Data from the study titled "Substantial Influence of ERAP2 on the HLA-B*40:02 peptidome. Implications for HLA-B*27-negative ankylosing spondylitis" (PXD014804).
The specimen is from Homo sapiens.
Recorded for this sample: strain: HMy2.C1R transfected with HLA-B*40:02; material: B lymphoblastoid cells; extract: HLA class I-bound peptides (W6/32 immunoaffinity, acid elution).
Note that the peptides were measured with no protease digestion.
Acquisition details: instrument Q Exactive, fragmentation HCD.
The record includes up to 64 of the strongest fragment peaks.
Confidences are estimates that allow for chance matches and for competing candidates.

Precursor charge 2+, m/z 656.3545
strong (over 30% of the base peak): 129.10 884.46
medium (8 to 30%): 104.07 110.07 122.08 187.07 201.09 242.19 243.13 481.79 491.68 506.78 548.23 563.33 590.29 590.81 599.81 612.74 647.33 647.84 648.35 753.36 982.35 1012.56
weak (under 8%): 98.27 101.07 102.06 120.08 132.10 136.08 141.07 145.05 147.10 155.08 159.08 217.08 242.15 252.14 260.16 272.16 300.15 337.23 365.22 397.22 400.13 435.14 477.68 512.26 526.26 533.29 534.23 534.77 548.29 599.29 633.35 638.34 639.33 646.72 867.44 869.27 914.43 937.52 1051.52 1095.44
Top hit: GELKPRQQQDL
Conf.: confident
Modifications: none; Molecular formula: C55H94N18O19; Calculated mass: 1310.6943 Da; Mass error: +0.1 ppm; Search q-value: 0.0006; Order not shown by the fragments: G1-E2, P5-Q8
Peaks accounted for: 132.10 y1, 884.46 y7, 1012.56 y8, 506.78 y8(2+), 563.33 y9(2+), 187.07 b2, 300.15 b3, 937.52 b8, 533.29 b9(2+), 590.81 b10(2+), 867.44 y7-17, 159.08 a2, 272.16 a3, 647.84 p-17(2+), 638.34 PRQQQ internal, 753.36 PRQQQD internal, 101.07 imm(Q), 102.06 imm(E)